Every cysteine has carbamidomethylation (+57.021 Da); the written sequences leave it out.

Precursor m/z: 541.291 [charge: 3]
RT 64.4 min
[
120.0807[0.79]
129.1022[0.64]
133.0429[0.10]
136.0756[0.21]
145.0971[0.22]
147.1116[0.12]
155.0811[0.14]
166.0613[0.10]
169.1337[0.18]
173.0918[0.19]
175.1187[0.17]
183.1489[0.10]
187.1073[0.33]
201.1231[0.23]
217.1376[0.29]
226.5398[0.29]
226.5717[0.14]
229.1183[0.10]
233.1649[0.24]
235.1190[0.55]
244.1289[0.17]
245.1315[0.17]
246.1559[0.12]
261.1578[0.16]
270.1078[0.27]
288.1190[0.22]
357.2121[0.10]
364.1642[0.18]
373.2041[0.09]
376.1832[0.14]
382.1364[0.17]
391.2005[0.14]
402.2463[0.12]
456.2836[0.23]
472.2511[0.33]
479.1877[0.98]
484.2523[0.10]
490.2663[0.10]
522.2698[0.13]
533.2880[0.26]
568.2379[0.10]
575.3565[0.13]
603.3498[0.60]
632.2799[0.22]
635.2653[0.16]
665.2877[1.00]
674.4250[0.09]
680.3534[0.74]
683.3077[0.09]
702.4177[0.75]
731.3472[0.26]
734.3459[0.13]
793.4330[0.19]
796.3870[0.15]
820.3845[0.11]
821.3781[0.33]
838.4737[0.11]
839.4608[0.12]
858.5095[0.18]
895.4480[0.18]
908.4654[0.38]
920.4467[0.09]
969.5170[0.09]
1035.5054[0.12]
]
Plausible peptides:
- KDIVFVVGVPHEDPA [99%]
Modifications: none; Intensity explained: 40%; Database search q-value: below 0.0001; Protein match: DUF3798 domain-containing protein (Ferpe_1690, H9UE05); Protein's organism: Fervidobacterium pennivorans; Termini: one end was not made by the enzyme
Fragment annotation:
[
120.0807[0.79] = Imm-F
129.1022[0.64] = none
133.0429[0.10] = none
136.0756[0.21] = none
145.0971[0.22] = none
147.1116[0.12] = none
155.0811[0.14] = none
166.0613[0.10] = none
169.1337[0.18] = none
173.0918[0.19] = none
175.1187[0.17] = none
183.1489[0.10] = none
187.1073[0.33] = y(2)
201.1231[0.23] = none
217.1376[0.29] = none
226.5398[0.29] = none
226.5717[0.14] = none
229.1183[0.10] = none
233.1649[0.24] = none
235.1190[0.55] = none
244.1289[0.17] = b(2)
245.1315[0.17] = none
246.1559[0.12] = none
261.1578[0.16] = none
270.1078[0.27] = none
288.1190[0.22] = none
357.2121[0.10] = b(3)
364.1642[0.18] = internal-PHE
373.2041[0.09] = none
376.1832[0.14] = none
382.1364[0.17] = internal-HED
391.2005[0.14] = none
402.2463[0.12] = none
456.2836[0.23] = b(4)
472.2511[0.33] = none
479.1877[0.98] = internal-PHED
484.2523[0.10] = none
490.2663[0.10] = none
522.2698[0.13] = none
533.2880[0.26] = none
568.2379[0.10] = y(5)
575.3565[0.13] = a(5)
603.3498[0.60] = b(5)
632.2799[0.22] = none
635.2653[0.16] = none
665.2877[1.00] = y(6)
674.4250[0.09] = a(6)
680.3534[0.74] = none
683.3077[0.09] = none
702.4177[0.75] = b(6)
731.3472[0.26] = none
734.3459[0.13] = none
793.4330[0.19] = none
796.3870[0.15] = none
820.3845[0.11] = none
821.3781[0.33] = y(8)
838.4737[0.11] = none
839.4608[0.12] = none
858.5095[0.18] = b(8)
895.4480[0.18] = none
908.4654[0.38] = none
920.4467[0.09] = y(9)
969.5170[0.09] = none
1035.5054[0.12] = none
]

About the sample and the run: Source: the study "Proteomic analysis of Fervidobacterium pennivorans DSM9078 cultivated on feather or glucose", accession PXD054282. The sample material stems from Fervidobacterium pennivorans DSM 9078. Sample details: strain: DSM 9078; genome: CP003260. Digestion enzyme: trypsin. Mass spectrometer used: Orbitrap Exploris 480.